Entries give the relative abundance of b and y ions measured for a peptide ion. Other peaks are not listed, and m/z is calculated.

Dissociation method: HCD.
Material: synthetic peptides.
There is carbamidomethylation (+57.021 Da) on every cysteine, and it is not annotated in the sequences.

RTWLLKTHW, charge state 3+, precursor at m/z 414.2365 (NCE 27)
205.097   25 y1+
222.621   4 b3++
258.156   4 b2+
286.153   5 y4++
342.156   19 y2+
342.695   11 y5++
399.237   5 y6++
443.204   20 y3+
444.235   54 b3+
450.277   3 b7++
518.806   100 b8++
557.319   59 b4+
571.299   41 y4+
670.404   15 b5+
684.383   29 y5+
797.467   3 y6+
798.498   5 b6+
899.546   2 b7+

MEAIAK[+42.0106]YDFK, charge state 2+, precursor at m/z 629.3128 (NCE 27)
147.113   4 y1+
261.090   68 b2+
294.181   13 y2+
332.127   71 b3+
407.211   4 y6++
409.208   7 y3+
445.212   9 b4+
463.753   3 y7++
499.271   4 y8++
516.249   2 b5+
563.793   2 y9++
572.271   16 y4+
686.354   3 b6+
742.377   26 y5+
813.414   100 y6+
926.498   40 y7+
964.444   1 b8+
997.535   90 y8+
1126.578   18 y9+

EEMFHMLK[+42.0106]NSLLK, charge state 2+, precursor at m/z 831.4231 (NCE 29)
147.113   53 y1+
259.092   52 b2+
260.197   53 y2+
373.281   5 y3+
390.133   37 b3+
460.313   18 y4+
544.749   5 b8++
563.326   74 y9++
574.356   30 y5+
645.286   32 b10++
674.260   41 b5+
702.381   54 y11++
744.461   34 y6+
766.902   7 y12++
805.301   36 b6+
857.545   62 y7+
918.385   23 b7+
988.586   100 y8+
1088.490   28 b8+
1125.645   67 y9+
1272.713   17 y10+
1289.565   18 b10+
1402.649   14 b11+
1515.733   15 b12+

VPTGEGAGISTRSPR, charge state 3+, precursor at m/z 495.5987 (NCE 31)
197.128   5 b2+
359.204   1 y3+
437.249   3 y8++
472.767   2 y9++
501.278   22 y10++
565.799   7 y11++
594.310   68 y12++
644.834   100 y13++
693.360   32 y14++

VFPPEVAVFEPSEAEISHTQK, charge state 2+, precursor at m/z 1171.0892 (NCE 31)
247.144   8 b2+
376.219   11 y3+
513.278   12 y4+
600.310   16 y5+
713.394   6 y6+
740.398   14 b7+
842.437   5 y7+
913.474   7 y8+
1048.021   100 y19++
1226.601   39 y11+
1355.644   13 y12+
1502.712   26 y13+
1601.781   15 y14+
1672.818   14 y15+
1997.981   8 y18+

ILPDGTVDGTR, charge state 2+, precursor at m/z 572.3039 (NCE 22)
227.175   10 b2+
459.220   100 y9++
515.762   3 y10++
705.353   1 y7+
917.432   16 y9+

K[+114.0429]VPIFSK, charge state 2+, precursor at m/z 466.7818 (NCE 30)
147.113   5 y1+
234.145   10 y2+
296.179   2 y5++
342.214   15 b2+
381.213   23 y3+
494.297   3 y4+
552.350   2 b4+
591.350   100 y5+
690.419   5 y6+
699.419   1 b5+

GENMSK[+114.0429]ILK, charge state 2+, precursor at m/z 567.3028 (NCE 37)
147.113   59 y1+
187.071   65 b2+
260.197   40 y2+
301.114   43 b3+
373.281   30 y3+
417.249   4 y6++
432.155   2 b4+
519.187   2 b5+
615.419   26 y4+
702.451   100 y5+
833.491   45 y6+
947.534   38 y7+